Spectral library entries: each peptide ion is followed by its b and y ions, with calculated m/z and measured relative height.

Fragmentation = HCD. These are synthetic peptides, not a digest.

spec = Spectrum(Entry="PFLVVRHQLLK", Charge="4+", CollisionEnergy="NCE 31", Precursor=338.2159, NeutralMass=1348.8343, msms={147.113: (100, "y1"), 496.822: (82, "y8++"), 245.128: (57, "b2"), 260.197: (50, "y2"), 447.288: (38, "y7++"), 553.364: (37, "y9++"), 358.213: (27, "b3"), 425.258: (22, "b7++"), 356.729: (14, "b6++"), 712.450: (13, "b6"), 457.281: (10, "b4"), 501.340: (8, "y4"), 326.527: (7, "b8+++"), 373.281: (7, "y3"), 397.753: (6, "y6++"), 638.398: (6, "y5"), 893.568: (6, "y7")})

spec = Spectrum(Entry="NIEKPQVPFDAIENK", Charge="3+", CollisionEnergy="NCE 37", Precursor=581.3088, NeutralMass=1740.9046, msms={933.468: (100, "y8"), 261.156: (53, "y2"), 689.346: (49, "y6"), 836.415: (40, "y7"), 228.134: (35, "b2"), 467.237: (35, "y8++"), 574.320: (35, "y5"), 390.198: (32, "y3"), 582.325: (24, "b5"), 710.383: (24, "b6"), 503.282: (23, "y4"), 357.177: (17, "b3"), 147.113: (15, "y1"), 243.140: (12, "b4++"), 1032.536: (12, "y9"), 809.452: (11, "b7"), 1257.647: (11, "y11"), 629.327: (6, "y11++"), 485.272: (4, "b4"), 1160.595: (2, "y10")})

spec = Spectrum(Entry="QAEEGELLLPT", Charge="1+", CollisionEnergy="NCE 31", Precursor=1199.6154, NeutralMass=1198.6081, msms={757.336: (100, "b7"), 870.420: (91, "b8"), 644.252: (63, "b6"), 329.146: (33, "b3"), 983.504: (31, "b9"), 458.188: (28, "b4"), 200.103: (15, "b2"), 217.118: (14, "y2")})

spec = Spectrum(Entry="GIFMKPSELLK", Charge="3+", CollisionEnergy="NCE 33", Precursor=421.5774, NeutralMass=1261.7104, msms={686.408: (100, "y6"), 814.503: (26, "y7"), 147.113: (25, "y1"), 171.113: (12, "b2"), 260.197: (11, "y2"), 407.755: (10, "y7++"), 546.810: (10, "y9++"), 589.356: (8, "y5"), 373.281: (7, "y3"), 343.708: (5, "y6++"), 945.544: (5, "y8"), 502.324: (3, "y4"), 473.276: (2, "y8++")})

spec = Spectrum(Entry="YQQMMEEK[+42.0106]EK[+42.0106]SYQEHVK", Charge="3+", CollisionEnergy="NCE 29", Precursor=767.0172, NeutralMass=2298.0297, msms={292.129: (100, "b2"), 890.437: (93, "y7"), 1060.542: (59, "y8"), 803.405: (49, "y6"), 1189.585: (49, "y9"), 1004.461: (39, "y15++"), 874.912: (37, "y13++"), 940.432: (35, "y14++"), 147.113: (32, "y1"), 512.283: (29, "y4"), 383.240: (28, "y3"), 420.188: (28, "b3"), 809.391: (25, "y12++"), 744.870: (24, "y11++"), 640.341: (20, "y5"), 246.181: (16, "y2"), 530.775: (16, "y8++"), 1359.690: (16, "y10"), 551.228: (15, "b4"), 680.349: (7, "y10++"), 1488.733: (7, "y11"), 445.722: (4, "y7++")})

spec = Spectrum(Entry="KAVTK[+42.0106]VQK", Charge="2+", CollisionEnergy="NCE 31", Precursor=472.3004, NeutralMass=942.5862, msms={815.499: (100, "y7"), 744.461: (81, "y6"), 645.393: (49, "y5"), 147.113: (47, "y1"), 669.429: (26, "b6"), 374.240: (21, "y3"), 299.208: (19, "b3"), 200.139: (18, "b2"), 544.345: (16, "y4"), 570.361: (16, "b5"), 275.171: (9, "y2"), 797.488: (9, "b7"), 372.734: (5, "y6++")})

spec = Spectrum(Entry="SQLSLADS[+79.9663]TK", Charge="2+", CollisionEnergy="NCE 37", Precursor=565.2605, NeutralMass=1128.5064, msms={216.098: (100, "b2"), 147.113: (20, "y1"), 248.160: (12, "y2"), 801.339: (11, "y7"), 601.223: (8, "y5"), 714.307: (8, "y6"), 914.423: (8, "y8"), 329.182: (6, "b3"), 401.173: (5, "y7++")})